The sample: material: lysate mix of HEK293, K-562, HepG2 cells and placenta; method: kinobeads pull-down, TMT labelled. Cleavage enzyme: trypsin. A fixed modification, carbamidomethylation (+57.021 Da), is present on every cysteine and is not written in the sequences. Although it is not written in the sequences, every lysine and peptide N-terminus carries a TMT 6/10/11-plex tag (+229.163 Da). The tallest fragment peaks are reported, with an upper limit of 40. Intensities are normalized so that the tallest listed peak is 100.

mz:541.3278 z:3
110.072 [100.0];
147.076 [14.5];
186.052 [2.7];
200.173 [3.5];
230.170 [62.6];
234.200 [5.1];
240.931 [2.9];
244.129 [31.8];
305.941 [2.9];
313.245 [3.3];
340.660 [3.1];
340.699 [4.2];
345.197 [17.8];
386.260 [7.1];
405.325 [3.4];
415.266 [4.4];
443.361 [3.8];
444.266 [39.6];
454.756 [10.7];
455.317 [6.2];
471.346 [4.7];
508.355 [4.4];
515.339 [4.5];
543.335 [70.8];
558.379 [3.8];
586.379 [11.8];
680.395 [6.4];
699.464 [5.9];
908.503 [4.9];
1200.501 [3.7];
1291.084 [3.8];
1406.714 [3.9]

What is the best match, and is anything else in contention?
1) DVVHLDLKPQ	99%

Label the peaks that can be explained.
y1+ 147.076; y2+ 244.129; b1+ 345.197; b2+ 444.266; b3+ 543.335; b4+ 680.395; b4++ 340.699; b6+ 908.503; b6++ 454.756; a3+ 515.339; int KP 455.317; int LK 471.346; int DLK 586.379; int LDLK 699.464; imm. H 110.072; tag ion 230.170

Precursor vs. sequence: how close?
Theory gives m/z 541.3274; the error is then +0.7 ppm.